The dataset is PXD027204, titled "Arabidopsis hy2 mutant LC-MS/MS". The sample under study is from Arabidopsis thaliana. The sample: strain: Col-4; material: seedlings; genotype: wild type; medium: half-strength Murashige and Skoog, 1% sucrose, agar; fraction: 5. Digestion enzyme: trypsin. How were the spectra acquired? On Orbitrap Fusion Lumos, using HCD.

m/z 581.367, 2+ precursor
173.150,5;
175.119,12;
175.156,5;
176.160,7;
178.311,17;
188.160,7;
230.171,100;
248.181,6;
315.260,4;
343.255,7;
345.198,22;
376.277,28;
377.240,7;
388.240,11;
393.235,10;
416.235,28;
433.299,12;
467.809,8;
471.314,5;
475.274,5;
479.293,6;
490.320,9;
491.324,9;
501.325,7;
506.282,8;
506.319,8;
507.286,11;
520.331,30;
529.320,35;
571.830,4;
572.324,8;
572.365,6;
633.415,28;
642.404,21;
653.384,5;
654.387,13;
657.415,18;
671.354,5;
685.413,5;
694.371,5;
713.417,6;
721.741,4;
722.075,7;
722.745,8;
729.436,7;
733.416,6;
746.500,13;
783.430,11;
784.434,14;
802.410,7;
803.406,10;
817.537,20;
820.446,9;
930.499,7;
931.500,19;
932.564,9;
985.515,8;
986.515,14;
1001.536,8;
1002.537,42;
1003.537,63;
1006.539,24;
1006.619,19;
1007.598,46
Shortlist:
1) [TMT6plex]-DAILSGK[TMT6plex] (prob. 0.99)
Elemental formula: C46[13C]8H94N10[15N]2O15; Theoretical neutral mass: 1160.7171 Da; Intensity explained: 40%; Bonds covered: 6 of 6; Order not shown by the fragments: none
Fragment assignments:
230.171 → whole tag
345.198 → b1
376.277 → y1
388.240 → a2
416.235 → b2
433.299 → y2
501.325 → a3
520.331 → y3
529.320 → b3
572.365 → parent-H2O++
633.415 → y4
642.404 → b4
729.436 → b5
746.500 → y5
817.537 → y6
Probably co-isolated: [TMT6plex]-SASPIWDR, 2+, precursor 580.82. Ions: y1 175.119, b3 475.274, b4 572.324, b5 685.413, b7 986.515